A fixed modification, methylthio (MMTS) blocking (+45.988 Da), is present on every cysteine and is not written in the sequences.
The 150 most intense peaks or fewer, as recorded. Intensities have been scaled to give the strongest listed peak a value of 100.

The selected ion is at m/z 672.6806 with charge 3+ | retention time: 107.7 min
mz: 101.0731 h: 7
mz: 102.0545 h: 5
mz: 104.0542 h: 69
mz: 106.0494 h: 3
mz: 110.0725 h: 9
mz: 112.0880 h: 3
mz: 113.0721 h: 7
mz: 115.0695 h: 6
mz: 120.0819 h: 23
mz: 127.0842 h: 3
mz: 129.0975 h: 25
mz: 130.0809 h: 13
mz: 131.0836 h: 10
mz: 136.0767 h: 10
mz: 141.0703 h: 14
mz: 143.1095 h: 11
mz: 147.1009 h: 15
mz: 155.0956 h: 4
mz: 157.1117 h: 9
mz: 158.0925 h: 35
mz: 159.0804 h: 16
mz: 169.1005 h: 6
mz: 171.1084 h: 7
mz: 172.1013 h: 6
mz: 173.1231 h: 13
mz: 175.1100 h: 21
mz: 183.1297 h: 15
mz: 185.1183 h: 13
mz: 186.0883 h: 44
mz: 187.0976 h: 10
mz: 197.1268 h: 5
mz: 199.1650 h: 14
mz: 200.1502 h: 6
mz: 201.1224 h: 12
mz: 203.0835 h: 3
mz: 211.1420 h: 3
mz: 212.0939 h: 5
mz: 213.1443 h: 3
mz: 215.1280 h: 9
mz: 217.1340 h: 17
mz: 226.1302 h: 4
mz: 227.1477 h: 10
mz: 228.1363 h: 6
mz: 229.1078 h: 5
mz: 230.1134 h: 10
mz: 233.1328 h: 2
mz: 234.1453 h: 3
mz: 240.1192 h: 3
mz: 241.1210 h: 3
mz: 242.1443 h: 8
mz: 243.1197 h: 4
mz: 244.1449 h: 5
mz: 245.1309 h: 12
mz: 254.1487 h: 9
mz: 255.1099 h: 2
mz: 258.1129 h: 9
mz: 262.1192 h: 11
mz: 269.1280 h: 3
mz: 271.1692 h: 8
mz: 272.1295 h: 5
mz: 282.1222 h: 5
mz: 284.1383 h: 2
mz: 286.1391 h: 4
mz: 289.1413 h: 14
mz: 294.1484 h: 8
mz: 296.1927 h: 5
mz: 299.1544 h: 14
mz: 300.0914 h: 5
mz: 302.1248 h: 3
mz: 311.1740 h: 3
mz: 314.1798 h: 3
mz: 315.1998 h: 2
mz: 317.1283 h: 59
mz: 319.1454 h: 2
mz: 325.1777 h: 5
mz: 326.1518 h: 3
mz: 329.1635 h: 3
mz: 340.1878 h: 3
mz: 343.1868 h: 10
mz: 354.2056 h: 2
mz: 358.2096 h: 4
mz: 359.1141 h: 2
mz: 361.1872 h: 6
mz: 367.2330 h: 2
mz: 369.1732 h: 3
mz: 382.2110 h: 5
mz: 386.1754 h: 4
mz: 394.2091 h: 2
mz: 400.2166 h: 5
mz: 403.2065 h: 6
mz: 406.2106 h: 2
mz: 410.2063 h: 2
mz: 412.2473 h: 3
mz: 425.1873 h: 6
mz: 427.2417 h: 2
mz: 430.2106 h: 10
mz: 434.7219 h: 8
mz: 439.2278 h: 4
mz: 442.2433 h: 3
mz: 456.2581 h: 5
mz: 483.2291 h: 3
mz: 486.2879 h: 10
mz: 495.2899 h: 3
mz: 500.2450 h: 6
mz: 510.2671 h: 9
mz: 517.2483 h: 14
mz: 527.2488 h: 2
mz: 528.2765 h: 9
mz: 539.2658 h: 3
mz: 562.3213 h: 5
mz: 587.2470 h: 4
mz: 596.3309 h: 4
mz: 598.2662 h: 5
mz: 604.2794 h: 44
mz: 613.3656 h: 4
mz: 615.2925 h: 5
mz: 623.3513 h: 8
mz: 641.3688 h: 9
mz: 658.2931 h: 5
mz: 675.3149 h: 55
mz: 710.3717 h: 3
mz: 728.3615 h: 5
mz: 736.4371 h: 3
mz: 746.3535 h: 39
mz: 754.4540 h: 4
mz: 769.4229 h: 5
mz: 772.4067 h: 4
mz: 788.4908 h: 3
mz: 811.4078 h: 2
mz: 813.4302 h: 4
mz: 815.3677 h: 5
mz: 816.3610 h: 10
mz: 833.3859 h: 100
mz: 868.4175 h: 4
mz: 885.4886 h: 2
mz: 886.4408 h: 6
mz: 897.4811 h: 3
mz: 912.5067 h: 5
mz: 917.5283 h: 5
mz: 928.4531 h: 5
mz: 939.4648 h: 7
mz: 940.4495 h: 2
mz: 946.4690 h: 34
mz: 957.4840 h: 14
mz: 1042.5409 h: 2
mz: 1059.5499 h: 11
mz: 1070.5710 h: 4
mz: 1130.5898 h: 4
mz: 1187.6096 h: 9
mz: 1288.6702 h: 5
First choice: NAMIGGALTGALISAASNNNR (firm, 99%)
Modifications: none | Chemical formula: C82H142N28O29S | Calculated monoisotopic mass: 2015.0218 Da | Intensity explained: 48% | Backbone bonds with an ion: 15 of 20 | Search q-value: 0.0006 | Protein: Pom14 protein (M1AKX9) | Order taken from the database: N1-A2, G5-A7, N19-R21
Peaks accounted for: 403.2065 y3, 517.2483 y4, 604.2794 y5, 675.3149 y6, 746.3535 y7, 833.3859 y8, 946.4690 y9, 1059.5499 y10, 1130.5898 y11, 1187.6096 y12, 1288.6702 y13, 186.0883 b2, 317.1283 b3, 430.2106 b4, 615.2925 b7, 886.4408 b10, 957.4840 b11, 1070.5710 b12, 386.1754 y3-NH3, 587.2470 y5-NH3, 658.2931 y6-NH3, 815.3677 y8-H2O, 816.3610 y8-NH3, 928.4531 y9-H2O, 1042.5409 y10-NH3, 598.2662 b7-NH3, 710.3717 b8-H2O, 811.4078 b9-H2O, 939.4648 b11-H2O, 940.4495 b11-NH3, 158.0925 a2, 201.1224 IS internal, 203.0835 AM internal, 228.1363 IGG internal, 230.1134 TGA internal, 245.1309 MI internal, 104.0542 imm. M, 112.0880 imm. R-NH3

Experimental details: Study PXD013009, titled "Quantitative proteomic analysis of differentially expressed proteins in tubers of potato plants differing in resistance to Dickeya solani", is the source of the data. Source species: Solanum tuberosum. Sample conditions: material: tuber tissue. The peptides come from proteins digested with trypsin. Recorded on Q Exactive.